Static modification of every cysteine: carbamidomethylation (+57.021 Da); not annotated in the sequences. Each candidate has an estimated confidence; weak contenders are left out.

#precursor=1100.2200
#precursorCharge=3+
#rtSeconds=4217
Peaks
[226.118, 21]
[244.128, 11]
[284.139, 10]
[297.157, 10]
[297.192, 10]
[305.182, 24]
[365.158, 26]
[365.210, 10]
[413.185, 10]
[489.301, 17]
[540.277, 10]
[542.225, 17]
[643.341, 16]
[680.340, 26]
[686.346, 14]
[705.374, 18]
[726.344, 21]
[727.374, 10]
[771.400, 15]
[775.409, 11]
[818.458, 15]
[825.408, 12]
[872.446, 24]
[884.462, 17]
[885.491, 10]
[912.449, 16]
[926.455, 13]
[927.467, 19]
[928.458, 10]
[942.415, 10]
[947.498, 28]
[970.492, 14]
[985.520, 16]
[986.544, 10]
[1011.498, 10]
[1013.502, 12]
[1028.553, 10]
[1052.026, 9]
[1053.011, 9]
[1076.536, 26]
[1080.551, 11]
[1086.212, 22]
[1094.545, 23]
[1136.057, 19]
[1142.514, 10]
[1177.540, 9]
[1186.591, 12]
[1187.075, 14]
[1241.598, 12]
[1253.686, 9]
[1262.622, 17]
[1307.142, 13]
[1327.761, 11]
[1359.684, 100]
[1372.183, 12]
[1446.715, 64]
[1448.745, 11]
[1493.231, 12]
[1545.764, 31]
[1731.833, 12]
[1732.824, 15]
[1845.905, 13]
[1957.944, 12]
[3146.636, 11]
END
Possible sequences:
  (+43.01)-LSANKELQTPAKENGEVSPWEELSEALSAK, 85%
Modified residues: carbamylation on the N-terminus
Elemental formula: C142H228N38O52
Error: +0.5 ppm
Matched intensity: 61%
Bond coverage: 17 of 29
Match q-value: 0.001
Protein match: Coilin (COIL, Q8RWK8)
Protein positions: 534-563
Neutral mass: 3297.638 Da
Order not shown by the fragments: L1-S2, A3-E6, L7-Q8, P10-A11, K12-E13, G15-E16, S24-E25, A26-L27, S28-K30
Explained peaks: 226.12 -> b2-H2O, 244.13 -> b2, 284.14 -> int PW, 297.16 -> b3-H2O, 297.19 -> int PAK, 305.18 -> y3, 489.30 -> y5, 540.28 -> b5-NH3, 542.23 -> int PWEE, 680.34 -> y12 2+, 686.35 -> b6, 705.37 -> y7, 727.37 -> b13 2+, 775.41 -> b14-H2O 2+, 818.46 -> y8, 947.50 -> y9, 970.49 -> b18 2+, 1011.50 -> b9-NH3, 1028.55 -> b9, 1052.03 -> y19 2+, 1076.54 -> y10, 1094.55 -> prec-NH3 3+, 1136.06 -> y21 2+, 1186.59 -> y22 2+, 1241.60 -> y23-H2O 2+, 1262.62 -> y11, 1307.14 -> y24 2+, 1359.68 -> y12, 1446.72 -> y13, 1545.76 -> y14, 1731.83 -> y16, 1732.82 -> y16 isotope, 1845.91 -> y17

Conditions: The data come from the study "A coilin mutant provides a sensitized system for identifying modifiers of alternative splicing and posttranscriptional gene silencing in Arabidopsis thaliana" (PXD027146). The material is from Arabidopsis thaliana. The sample: strain: Col-0; material: seedlings; time: 2 weeks old. Protein digestion was performed with trypsin. Spectra were acquired by HCD fragmentation; the instrument was Q Exactive.